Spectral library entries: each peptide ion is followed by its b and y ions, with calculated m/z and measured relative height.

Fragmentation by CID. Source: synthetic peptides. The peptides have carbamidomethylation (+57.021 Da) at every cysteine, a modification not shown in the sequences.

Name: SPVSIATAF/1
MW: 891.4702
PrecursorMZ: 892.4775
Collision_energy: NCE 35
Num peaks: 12
284.160 4 b3
338.171 1 y3
371.193 4 b4
409.208 4 y4
484.277 17 b5
522.292 7 y5
555.314 43 b6
609.324 7 y6
656.361 29 b7
708.393 3 y7
727.398 100 b8
805.445 1 y8

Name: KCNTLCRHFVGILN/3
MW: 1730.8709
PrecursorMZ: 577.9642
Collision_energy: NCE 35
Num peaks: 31
202.092 1 b3(2+)
246.145 9 y2
289.133 1 b2
309.157 1 b5(2+)
359.229 1 y3
389.173 1 b6(2+)
400.227 1 y7(2+)
403.176 1 b3
416.250 2 y4
467.223 1 b7(2+)
478.277 1 y8(2+)
504.223 2 b4
515.319 2 y5
558.293 1 y9(2+)
609.287 5 b9(2+)
617.308 1 b5
658.821 14 b10(2+)
662.387 1 y6
665.358 1 y11(2+)
687.332 15 b11(2+)
722.380 2 y12(2+)
743.874 89 b12(2+)
777.338 1 b6
800.416 100 b13(2+)
802.395 26 y13(2+)
933.439 1 b7
955.547 1 y8
1070.498 1 b8
1115.578 1 y9
1217.567 1 b9
1228.662 1 y10

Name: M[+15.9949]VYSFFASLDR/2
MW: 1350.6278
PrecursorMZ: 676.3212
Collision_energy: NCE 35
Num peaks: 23
247.111 19 b2
281.153 1 y5(2+)
290.146 6 y2
403.230 10 y3
410.174 33 b3
428.222 1 y7(2+)
471.738 1 y8(2+)
490.262 38 y4
497.206 8 b4
553.269 3 y9(2+)
561.299 35 y5
602.803 1 y10(2+)
644.275 44 b5
708.367 53 y6
791.343 11 b6
855.436 34 y7
862.380 14 b7
942.468 70 y8
949.412 5 b8
1062.496 2 b9
1105.531 100 y9
1177.523 3 b10
1204.600 2 y10

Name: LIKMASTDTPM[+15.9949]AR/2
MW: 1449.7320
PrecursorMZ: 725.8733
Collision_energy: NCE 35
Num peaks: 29
227.175 1 b2
246.156 1 y2
353.663 1 y6(2+)
355.270 4 b3
373.217 1 b7(2+)
393.191 1 y3
481.255 1 b9(2+)
483.221 2 y9(2+)
486.311 23 b4
490.244 18 y4
548.742 1 y10(2+)
557.348 17 b5
591.292 47 y5
603.299 1 b11(2+)
612.789 100 y11(2+)
644.380 8 b6
669.331 6 y12(2+)
706.319 14 y6
745.428 4 b7
807.367 18 y7
860.455 26 b8
894.399 48 y8
961.502 11 b9
965.436 52 y9
1058.555 1 b10
1096.476 44 y10
1205.590 1 b11
1224.571 6 y11
1276.628 2 b12

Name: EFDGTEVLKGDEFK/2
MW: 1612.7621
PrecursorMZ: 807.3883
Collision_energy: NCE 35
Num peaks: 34
277.118 5 b2
294.181 31 y2
392.145 2 b3
418.729 2 y7(2+)
423.224 18 y3
449.167 3 b4
468.263 4 y8(2+)
510.256 3 b9(2+)
538.251 6 y4
550.214 5 b5
583.309 5 y10(2+)
595.272 61 y5
596.280 18 b11(2+)
611.819 100 y11(2+)
660.801 18 b12(2+)
669.333 42 y12(2+)
679.257 16 b6
723.367 42 y6
734.336 9 b13(2+)
742.867 75 y13(2+)
778.325 31 b7
836.451 48 y7
891.409 8 b8
935.520 25 y8
1019.504 7 b9
1064.562 26 y9
1076.526 4 b10
1165.610 8 y10
1191.553 26 b11
1222.631 17 y11
1320.595 29 b12
1337.658 12 y12
1467.664 14 b13
1484.727 1 y13

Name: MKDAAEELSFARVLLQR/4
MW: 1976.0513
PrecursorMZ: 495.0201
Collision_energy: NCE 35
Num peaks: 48
152.092 1 y2(2+)
175.119 1 y1
188.088 1 b3(2+)
208.634 1 y3(2+)
223.607 1 b4(2+)
259.126 3 b5(2+)
260.143 2 b2
262.177 1 y6(3+)
265.176 1 y4(2+)
303.178 2 y2
314.711 1 y5(2+)
323.647 7 b6(2+)
363.889 11 y9(3+)
375.170 1 b3
401.584 19 y10(3+)
416.262 10 y3
446.207 2 b4
450.555 3 b12(3+)
483.578 7 b13(3+)
487.612 1 y12(3+)
488.226 1 b9(2+)
511.291 1 y13(3+)
517.244 11 b5
521.273 1 b14(3+)
529.346 2 y4
545.330 100 y9(2+)
558.968 2 b15(3+)
561.760 2 b10(2+)
573.313 1 y15(3+)
597.279 1 b11(2+)
601.654 31 b16(3+)
601.872 31 y10(2+)
628.414 3 y5
646.286 8 b6
666.393 28 y11(2+)
675.330 2 b12(2+)
724.864 10 b13(2+)
730.915 6 y12(2+)
766.433 1 y13(2+)
775.329 14 b7
781.406 2 b14(2+)
784.515 1 y6
855.552 1 y7
859.465 1 y15(2+)
888.413 3 b8
901.977 1 b16(2+)
923.513 1 y16(2+)
975.445 1 b9

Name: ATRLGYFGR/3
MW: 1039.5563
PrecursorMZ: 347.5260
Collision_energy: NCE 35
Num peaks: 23
116.574 1 y2(2+)
165.100 1 b3(2+)
173.092 8 b2
175.119 12 y1
190.108 32 y3(2+)
221.642 2 b4(2+)
232.140 56 y2
250.153 8 b5(2+)
271.640 30 y4(2+)
300.150 3 y5(2+)
329.193 18 b3
331.685 63 b6(2+)
379.209 100 y3
405.219 16 b7(2+)
433.730 4 b8(2+)
434.743 68 y7(2+)
442.277 7 b4
485.267 85 y8(2+)
499.299 17 b5
542.272 12 y4
599.294 5 y5
662.362 17 b6
712.378 1 y6

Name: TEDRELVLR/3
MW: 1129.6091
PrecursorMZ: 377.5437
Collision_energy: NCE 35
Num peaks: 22
144.605 1 y2(2+)
175.119 3 y1
194.139 2 y3(2+)
231.098 19 b2
250.681 2 y4(2+)
251.616 1 b4(2+)
288.203 18 y2
315.203 1 y5(2+)
316.138 3 b5(2+)
346.124 1 b3
387.271 22 y3
393.253 5 y6(2+)
422.214 2 b7(2+)
450.767 100 y7(2+)
478.756 1 b8(2+)
500.355 3 y4
502.226 1 b4
515.288 52 y8(2+)
629.398 1 y5
631.268 3 b5
744.352 4 b6
843.421 1 b7